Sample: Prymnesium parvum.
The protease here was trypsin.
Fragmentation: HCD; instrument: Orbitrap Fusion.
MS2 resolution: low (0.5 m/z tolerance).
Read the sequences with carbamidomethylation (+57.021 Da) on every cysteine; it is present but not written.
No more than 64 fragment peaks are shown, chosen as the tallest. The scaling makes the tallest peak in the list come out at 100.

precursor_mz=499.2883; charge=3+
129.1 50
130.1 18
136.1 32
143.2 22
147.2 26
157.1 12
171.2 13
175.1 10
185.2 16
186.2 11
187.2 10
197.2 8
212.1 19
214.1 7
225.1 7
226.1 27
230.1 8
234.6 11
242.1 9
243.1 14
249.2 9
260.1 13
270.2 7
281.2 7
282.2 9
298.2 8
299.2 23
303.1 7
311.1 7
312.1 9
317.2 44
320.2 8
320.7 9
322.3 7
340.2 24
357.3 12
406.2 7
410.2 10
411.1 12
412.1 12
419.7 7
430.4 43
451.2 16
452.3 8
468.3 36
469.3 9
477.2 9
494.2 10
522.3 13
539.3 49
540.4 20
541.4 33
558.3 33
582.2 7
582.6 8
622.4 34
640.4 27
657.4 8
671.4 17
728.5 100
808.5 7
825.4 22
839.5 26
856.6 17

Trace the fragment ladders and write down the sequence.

Precursor m/z = 499.2883, charge = 3+, neutral mass = 1494.843 Da.

y series, C-terminal residue first, counted from water plus a proton (19.018):
y1 147.2: +128.2 = K/Q
y2 260.1: +112.9 = L/I
y3 317.2: +57.1 = G
y4 430.4: +113.2 = L/I
y5 558.3: +127.9 = K/Q
y6 671.4: +113.1 = L/I
y7 728.5: +57.1 = G
y8 856.6: +128.1 = K/Q
Between the last y ion and the whole peptide (MH+): 639.3 = a gap of unknown composition

b series (read from the N-terminus; start 1.007, a proton):
b2 226.1: +225.1 = a gap that could be K/Q + P
b3 340.2: +114.1 = N
b4 468.3: +128.1 = K/Q
b5 539.3: +71.0 = A
b6 640.4: +101.1 = T
b8 825.4: +185.0 = a gap that could be A + N, or G + K/Q

Together the steps give {225.1}N(K/Q)AT(K/Q)GL(K/Q)LGL(K/Q), with each open stretch written as its mass. Leu and Ile weigh the same, so both are written L.

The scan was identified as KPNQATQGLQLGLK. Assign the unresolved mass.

KP weighs 225.148, for the gap of 225.1.
Its calculated mass is 1494.852 Da, and the precursor gives 1494.843.

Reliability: high, 99%
Interpreted peaks: 728.5 y7, 129.1 y1-H2O, 539.3 b5, 317.2 y3, 430.4 y4, 468.3 b4, 622.4 b6-H2O, 541.4 y5-NH3, 558.3 y5, 640.4 b6, 226.1 b2, 839.5 y8-NH3, 147.2 y1, 340.2 b3, 299.2 y3-H2O, 825.4 b8, 856.6 y8, 671.4 y6, 451.2 b4-NH3, 243.1 y2-NH3, 522.3 b5-NH3, 260.1 y2, 469.3 b4 M+1, 320.7 b6(2+), 270.2 b5(2+), 808.5 b8-NH3, 322.3 b3-H2O